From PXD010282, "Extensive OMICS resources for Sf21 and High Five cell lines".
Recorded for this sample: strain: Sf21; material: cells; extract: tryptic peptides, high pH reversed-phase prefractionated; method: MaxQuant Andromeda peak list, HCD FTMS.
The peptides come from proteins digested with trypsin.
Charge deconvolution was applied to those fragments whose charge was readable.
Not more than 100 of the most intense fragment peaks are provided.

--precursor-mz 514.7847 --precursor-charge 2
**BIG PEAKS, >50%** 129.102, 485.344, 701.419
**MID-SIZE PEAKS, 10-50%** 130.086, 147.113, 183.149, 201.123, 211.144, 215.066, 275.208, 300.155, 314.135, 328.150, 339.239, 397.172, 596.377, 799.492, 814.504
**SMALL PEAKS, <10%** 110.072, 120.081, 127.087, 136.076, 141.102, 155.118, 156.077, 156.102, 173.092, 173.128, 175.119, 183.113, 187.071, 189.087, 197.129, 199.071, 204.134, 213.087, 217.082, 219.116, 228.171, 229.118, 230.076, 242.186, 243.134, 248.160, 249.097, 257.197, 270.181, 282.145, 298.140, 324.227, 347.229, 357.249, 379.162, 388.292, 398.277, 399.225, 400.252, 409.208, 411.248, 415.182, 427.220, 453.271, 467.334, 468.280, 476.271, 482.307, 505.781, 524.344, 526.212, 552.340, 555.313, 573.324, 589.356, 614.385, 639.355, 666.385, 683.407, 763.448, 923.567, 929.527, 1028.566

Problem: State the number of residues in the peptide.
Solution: The peptide has 9 residues.

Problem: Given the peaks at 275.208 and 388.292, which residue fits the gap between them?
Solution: A residue mass of 113.084, that of leucine or isoleucine (L/I), matches the observed gap of 113.084.

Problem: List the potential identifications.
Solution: [Acetyl]-GDISEPIKK
Match probability: 99%

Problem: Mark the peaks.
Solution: {"147.113": "y1 +K", "275.208": "y2 +K", "388.292": "y3 +I", "485.344": "y4 +P", "614.385": "y5 +E", "701.419": "y6 +S", "814.504": "y7 +I", "929.527": "y8 +D", "215.066": "b2 +[Acetyl]-GD", "328.150": "b3 +I", "415.182": "b4 +S", "129.102": "y1-18", "130.086": "y1-17", "257.197": "y2-18", "467.334": "y4-18", "596.377": "y5-18", "683.407": "y6-18", "397.172": "b4-18", "526.212": "b5-18", "187.071": "a2", "300.155": "a3", "505.781": "p-18^2+", "1028.566": "p", "173.128": "IS-28 internal", "183.113": "IS-18 internal", "183.149": "PI-28 internal", "189.087": "SE-28 internal", "199.071": "SE-18 internal", "201.123": "IS internal", "211.144": "PI internal", "217.082": "SE internal", "229.118": "DI internal", "242.186": "IK internal", "314.135": "SEP internal", "339.239": "PIK internal", "427.220": "ISEP internal", "468.280": "EPIK internal"}

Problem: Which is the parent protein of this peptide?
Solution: Neurochondrin homolog (LOC118275878, A0A2H1V7M8, Spodoptera frugiperda), residues 2 to 10; it is shared, with other genes numbering 1.

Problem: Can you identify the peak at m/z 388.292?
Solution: m/z 388.292 is labelled y3, which refers to the last 3 residues (IKK), charge 1+.

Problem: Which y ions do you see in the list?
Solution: y1, y2, y3, y4, y5, y6, y7 and y8.